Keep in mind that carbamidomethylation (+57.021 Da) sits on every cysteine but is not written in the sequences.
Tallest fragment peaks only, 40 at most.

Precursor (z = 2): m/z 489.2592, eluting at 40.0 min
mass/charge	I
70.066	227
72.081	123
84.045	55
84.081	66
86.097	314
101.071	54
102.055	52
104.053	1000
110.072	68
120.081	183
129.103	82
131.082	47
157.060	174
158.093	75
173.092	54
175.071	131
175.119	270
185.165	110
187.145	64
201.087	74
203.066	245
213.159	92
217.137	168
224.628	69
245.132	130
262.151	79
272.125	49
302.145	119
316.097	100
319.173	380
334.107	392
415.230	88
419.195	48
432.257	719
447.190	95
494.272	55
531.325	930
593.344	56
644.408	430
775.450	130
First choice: SDMLVLGSR
Probability: 0.99
Modifications: none; Theoretical neutral mass: 976.5012 Da; Precursor error: +2.7 ppm; Cleavages seen: 7 of 8; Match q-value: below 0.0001; Measured neutral mass: 976.504 Da
Fragment matches:
104.053,Imm-M
531.325,y5
432.257,y4
644.408,y6
334.107,b3
319.173,y3
86.097,Imm-L/I
175.119,y1
203.066,b2
217.137,int(ML-CO)
175.071,a2
245.132,int(ML)
775.450,y7
72.081,Imm-V
302.145,y3-NH3
185.165,int(LV-CO)
316.097,b3-H2O
447.190,b4
213.159,int(LV)
415.230,y4-NH3
262.151,y2
158.093,y1-NH3
419.195,a4

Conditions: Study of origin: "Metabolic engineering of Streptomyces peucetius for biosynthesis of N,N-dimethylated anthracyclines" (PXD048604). The sample was sourced from Streptomyces peucetius subsp. caesius. The peptides result from digestion with trypsin. MS instrument: Q Exactive HF | fragmentation: HCD.